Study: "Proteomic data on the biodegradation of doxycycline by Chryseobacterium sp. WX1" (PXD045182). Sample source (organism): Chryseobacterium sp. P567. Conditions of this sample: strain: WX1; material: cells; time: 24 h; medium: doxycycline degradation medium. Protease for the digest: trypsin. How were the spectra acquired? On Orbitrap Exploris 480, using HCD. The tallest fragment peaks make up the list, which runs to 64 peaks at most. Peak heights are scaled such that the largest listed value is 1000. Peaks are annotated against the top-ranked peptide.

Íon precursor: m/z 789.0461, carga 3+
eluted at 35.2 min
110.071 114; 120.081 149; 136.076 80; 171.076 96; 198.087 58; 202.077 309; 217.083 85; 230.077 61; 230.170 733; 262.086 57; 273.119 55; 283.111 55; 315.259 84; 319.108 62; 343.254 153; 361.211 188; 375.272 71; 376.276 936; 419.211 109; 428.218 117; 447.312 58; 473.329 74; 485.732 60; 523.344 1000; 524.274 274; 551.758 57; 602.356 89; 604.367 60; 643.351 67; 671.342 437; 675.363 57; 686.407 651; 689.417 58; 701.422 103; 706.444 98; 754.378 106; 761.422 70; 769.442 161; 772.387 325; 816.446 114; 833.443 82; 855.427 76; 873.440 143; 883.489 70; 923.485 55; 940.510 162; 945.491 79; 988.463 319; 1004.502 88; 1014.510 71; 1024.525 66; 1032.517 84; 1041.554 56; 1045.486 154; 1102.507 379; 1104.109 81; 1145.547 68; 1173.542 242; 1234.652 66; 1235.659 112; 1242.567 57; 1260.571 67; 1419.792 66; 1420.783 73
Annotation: 376.276: y1 +K[TMT6plex], 523.344: y2 +F, 686.407: y3 +Y, 833.443: y4 +M[Oxidation], 1004.502: y6 +GN, 361.211: b1 +[TMT6plex]-M, 524.274: b2 +Y, 671.342: b3 +F, 772.387: b4 +T, 873.440: b5 +T, 988.463: b6 +N[Deamidated], 1045.486: b7 +G, 1102.507: b8 +G, 1173.542: b9 +A, 1260.571: b10 +S, 769.442: y4-CH4SO, 883.489: y5-CH4SO, 940.510: y6-CH4SO, 1041.554: y7-CH4SO, 754.378: b4-H2O, 855.427: b5-H2O, 1242.567: b10-H2O, 643.351: a3, 1145.547: a9, 217.083: internal-TN[Deamidated], 230.077: internal-N[Deamidated]GG, 262.086: internal-NM[Oxidation], 273.119: internal-TGN, 319.108: internal-GNM[Oxidation], 120.081: imm(F), 136.076: imm(Y), 230.170: whole tag
Proposed sequence: [TMT6plex]-MYFTTN[Deamidated]GGASTGNM[Oxidation]YFK[TMT6plex]
Est. probability: 99%
Calculated monoisotopic mass: 2364.1172 Da
Share of listed intensity explained: 72%
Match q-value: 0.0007
Observed mass: 2364.116 Da
Residues the ladder does not order: G12-N13